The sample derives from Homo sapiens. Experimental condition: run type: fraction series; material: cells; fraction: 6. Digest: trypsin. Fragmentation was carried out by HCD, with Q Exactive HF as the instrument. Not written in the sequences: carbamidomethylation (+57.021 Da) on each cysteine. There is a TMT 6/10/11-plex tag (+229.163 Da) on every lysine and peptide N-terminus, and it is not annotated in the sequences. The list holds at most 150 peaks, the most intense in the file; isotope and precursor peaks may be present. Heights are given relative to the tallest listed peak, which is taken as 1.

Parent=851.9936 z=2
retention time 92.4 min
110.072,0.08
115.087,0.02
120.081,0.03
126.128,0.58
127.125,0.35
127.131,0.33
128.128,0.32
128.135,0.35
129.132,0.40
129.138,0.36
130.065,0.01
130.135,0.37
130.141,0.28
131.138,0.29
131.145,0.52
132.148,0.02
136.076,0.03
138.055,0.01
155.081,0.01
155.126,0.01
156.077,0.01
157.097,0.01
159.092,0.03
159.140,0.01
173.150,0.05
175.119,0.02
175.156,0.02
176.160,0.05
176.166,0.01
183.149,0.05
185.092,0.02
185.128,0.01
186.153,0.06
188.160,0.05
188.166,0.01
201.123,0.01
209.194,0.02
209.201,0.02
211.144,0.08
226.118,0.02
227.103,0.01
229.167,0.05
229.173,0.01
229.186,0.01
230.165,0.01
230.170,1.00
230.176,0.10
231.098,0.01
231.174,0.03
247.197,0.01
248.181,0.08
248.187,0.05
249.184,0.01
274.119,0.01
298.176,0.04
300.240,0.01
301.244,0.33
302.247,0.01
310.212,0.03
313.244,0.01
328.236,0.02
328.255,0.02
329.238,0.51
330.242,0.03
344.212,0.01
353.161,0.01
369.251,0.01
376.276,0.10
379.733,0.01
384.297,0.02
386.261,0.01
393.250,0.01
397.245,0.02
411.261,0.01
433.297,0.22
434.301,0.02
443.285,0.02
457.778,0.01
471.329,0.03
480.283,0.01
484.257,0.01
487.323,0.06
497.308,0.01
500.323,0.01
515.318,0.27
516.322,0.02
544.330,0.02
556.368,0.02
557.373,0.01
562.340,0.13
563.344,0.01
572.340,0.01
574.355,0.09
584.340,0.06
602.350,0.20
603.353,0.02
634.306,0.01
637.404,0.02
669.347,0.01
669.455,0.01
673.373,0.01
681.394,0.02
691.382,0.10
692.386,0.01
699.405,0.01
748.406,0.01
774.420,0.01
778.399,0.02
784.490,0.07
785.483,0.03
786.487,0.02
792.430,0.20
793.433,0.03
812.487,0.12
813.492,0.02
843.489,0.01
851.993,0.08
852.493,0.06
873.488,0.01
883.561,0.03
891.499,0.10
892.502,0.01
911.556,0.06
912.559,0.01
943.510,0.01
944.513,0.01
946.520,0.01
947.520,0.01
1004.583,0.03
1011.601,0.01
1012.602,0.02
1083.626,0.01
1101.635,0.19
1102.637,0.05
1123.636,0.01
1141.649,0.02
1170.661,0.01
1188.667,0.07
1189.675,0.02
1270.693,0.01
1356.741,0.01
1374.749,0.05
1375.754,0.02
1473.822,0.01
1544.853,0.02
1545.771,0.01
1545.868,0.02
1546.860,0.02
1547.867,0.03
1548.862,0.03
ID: VWSPLVTEEGK
Estimated probability: 99%
Could also be: none
Modified residues: only the fixed ones
Error: +1.1 ppm
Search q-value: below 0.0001
Protein match: PDZ and LIM domain protein 1 (PDLIM1, O00151)
Position in protein: 88-98
Order not shown by the fragments: none
Assignments: 376.276 y1 +K; 433.297 y2 +G; 562.340 y3 +E; 691.382 y4 +E; 792.430 y5 +T; 891.499 y6 +V; 1004.583 y7 +L; 1101.635 y8 +P; 1188.667 y9 +S; 1374.749 y10 +W; 329.238 b1 +V; 515.318 b2 +W; 602.350 b3 +S; 699.405 b4 +P; 812.487 b5 +L; 911.556 b6 +V; 1012.602 b7 +T; 1141.649 b8 +E; 1270.693 b9 +E; 544.330 y3-H2O; 673.373 y4-H2O; 774.420 y5-H2O; 873.488 y6-H2O; 1083.626 y8-H2O; 1170.661 y9-H2O; 1356.741 y10-H2O; 497.308 b2-H2O; 584.340 b3-H2O; 681.394 b4-H2O; 1123.636 b8-H2O; 301.244 a1; 487.323 a2; 574.355 a3; 784.490 a5; 883.561 a6; 851.993 precursor++; 157.097 internal-SP-CO; 183.149 internal-PL-CO; 185.092 internal-SP; 201.123 internal-VT; 211.144 internal-PL; 231.098 internal-TE; 274.119 internal-WS; 298.176 internal-SPL; 310.212 internal-PLV; 397.245 internal-SPLV; 411.261 internal-PLVT; 484.257 internal-WSPL; 669.347 internal-PLVTEE; 159.092 Imm-W; 230.170 tag ion; 126.128 reporter; 127.125 reporter; 127.131 reporter; 128.128 reporter; 128.135 reporter; 129.132 reporter; 129.138 reporter; 130.135 reporter; 130.141 reporter; 131.138 reporter; 131.145 reporter; 132.148 reporter iso1; 231.174 tag ion iso1; 302.247 a1 iso1; 330.242 b1 iso1; 434.301 y2 iso1; 516.322 b2 iso1; 563.344 y3 iso1; 603.353 b3 iso1; 692.386 y4 iso1; 793.433 y5 iso1; 813.492 b5 iso1; 852.493 precursor++ iso1; 892.502 y6 iso1; 912.559 b6 iso1; 1102.637 y8 iso1; 1189.675 y9 iso1; 1375.754 y10 iso1